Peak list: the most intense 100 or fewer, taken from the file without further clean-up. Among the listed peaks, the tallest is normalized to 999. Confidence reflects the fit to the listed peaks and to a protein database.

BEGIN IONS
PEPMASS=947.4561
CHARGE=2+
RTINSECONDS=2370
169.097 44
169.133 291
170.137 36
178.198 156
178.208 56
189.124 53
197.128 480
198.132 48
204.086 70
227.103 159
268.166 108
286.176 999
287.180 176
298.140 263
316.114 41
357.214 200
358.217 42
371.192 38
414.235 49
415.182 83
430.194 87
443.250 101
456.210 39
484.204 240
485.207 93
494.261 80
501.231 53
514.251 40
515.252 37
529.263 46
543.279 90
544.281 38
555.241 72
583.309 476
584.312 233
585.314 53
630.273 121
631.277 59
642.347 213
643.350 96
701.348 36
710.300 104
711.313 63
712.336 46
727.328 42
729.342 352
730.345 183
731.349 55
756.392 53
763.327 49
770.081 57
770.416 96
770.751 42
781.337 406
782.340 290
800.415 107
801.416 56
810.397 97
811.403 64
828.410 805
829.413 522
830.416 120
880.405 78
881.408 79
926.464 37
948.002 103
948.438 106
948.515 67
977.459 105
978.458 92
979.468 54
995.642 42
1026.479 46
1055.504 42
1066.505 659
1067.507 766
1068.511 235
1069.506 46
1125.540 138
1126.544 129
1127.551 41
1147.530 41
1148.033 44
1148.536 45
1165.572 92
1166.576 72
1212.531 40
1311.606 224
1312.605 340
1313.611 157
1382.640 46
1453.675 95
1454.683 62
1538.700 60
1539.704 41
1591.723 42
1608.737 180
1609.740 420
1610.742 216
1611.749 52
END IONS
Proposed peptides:
1. DAKDAEVVPEAGEPEAPVA - 99%
PTMs: none
Elemental formula: C81H128N20O32
Calculated mass: 1892.9004 Da
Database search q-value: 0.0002
Protein's organism: Physcomitrium patens
Order not shown by the fragments: D1-D4, P9-A11, G12-E13, P14-E15, V18-A19
Peak annotations: AP internal 169.097; VP-CO internal 169.133; VP-CO internal 13C 170.137; y2+ 189.124; VP internal 197.128; VP internal 13C 198.132; PE internal 227.103; y3-H2O+ 268.166; y3+ 286.176; y3+ 13C 287.180; b3-NH3+ 298.140; DAE internal 316.114; y4+ 357.214; y4+ 13C 358.217; DAEV internal 415.182; b4+ 430.194; b5-NH3+ 484.204; b5-NH3+ 13C 485.207; PEAPV internal 494.261; b5+ 501.231; y6+ 583.309; y6+ 13C 584.312; y6+ 13C2 585.314; b6+ 630.273; b6+ 13C 631.277; a7+ 701.348; b7+ 729.342; b7+ 13C 730.345; b7+ 13C2 731.349; a8+ 800.415; a8+ 13C 801.416; b8-H2O+ 810.397; b8-H2O+ 13C 811.403; b8+ 828.410; b8+ 13C 829.413; b8+ 13C2 830.416; y11+ 1066.505; y11+ 13C 1067.507; y11+ 13C2 1068.511; y11+ 13C3 1069.506; b11+ 1125.540; b11+ 13C 1126.544; b11+ 13C2 1127.551; y12+ 1165.572; y12+ 13C 1166.576; b13+ 1311.606; b13+ 13C 1312.605; b13+ 13C2 1313.611; b16-NH3+ 1591.723; b16+ 1608.737

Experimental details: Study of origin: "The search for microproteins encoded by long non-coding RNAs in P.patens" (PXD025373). Taxon: Physcomitrium patens. Peptidomic mass spectrometry of the moss Physcomitrella patens was used to validate translation of small open reading frames predicted in long non-coding RNAs. Experimental condition: material: gametophore; extract: endogenous peptides. No protease was used to prepare these peptides. Instrument used: Q Exactive HF. Fragmentation used: HCD.